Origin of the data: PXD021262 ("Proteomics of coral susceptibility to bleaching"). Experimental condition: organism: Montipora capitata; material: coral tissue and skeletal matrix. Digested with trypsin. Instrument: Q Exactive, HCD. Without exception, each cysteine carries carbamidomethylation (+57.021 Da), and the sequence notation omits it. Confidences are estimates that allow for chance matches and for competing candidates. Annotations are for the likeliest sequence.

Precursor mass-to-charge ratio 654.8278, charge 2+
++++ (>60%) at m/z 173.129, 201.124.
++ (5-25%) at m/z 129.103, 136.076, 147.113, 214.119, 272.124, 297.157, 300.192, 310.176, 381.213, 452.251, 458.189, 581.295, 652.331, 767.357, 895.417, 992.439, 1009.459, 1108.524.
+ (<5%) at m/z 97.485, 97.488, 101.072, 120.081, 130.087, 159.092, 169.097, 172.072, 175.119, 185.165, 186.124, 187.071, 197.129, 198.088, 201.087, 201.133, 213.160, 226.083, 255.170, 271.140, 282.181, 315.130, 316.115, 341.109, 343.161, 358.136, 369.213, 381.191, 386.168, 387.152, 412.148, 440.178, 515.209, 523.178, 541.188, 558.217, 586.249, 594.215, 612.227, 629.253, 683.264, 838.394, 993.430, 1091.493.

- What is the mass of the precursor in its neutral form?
  From (m/z − 1.00728) × 2 we get 1307.641 Da.

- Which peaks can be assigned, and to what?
  147.11 is y1 +K, 310.18 is y2 +Y, 381.21 is y3 +A, 452.25 is y4 +A, 581.30 is y5 +E, 652.33 is y6 +A, 767.36 is y7 +D, 838.39 is y8 +A, 895.42 is y9 +G, 1009.46 is y10 +N, 1108.52 is y11 +V, 201.12 is b2 +SL, 300.19 is b3 +V, 129.10 is y1-H2O, 130.09 is y1-NH3, 992.44 is y10-NH3, 1091.49 is y11-NH3, 282.18 is b3-H2O, 173.13 is a2, 172.07 is int. NG, 185.17 is int. LV-CO, 186.12 is int. VN-CO, 187.07 is int. AD, 201.09 is int. AE, 213.16 is int. LV, 214.12 is int. VN, 271.14 is int. VNG, 272.12 is int. AEA, 315.13 is int. GADA, 316.12 is int. DAE, 343.16 is int. AEAA, 358.14 is int. NGAD, 387.15 is int. ADAE, 136.08 is immonium Y

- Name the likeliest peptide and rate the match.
  SLVNGADAEAAYK 99%

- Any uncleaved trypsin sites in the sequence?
  It has none.

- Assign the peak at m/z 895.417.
  m/z 895.417: y9, the last 9 residues (GADAEAAYK), charge 1+.

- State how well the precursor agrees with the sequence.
  Calculated m/z 654.8251 implies an error of +4.0 ppm.

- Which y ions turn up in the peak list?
  y1, y2, y3, y4, y5, y6, y7, y8, y9, y10 and y11.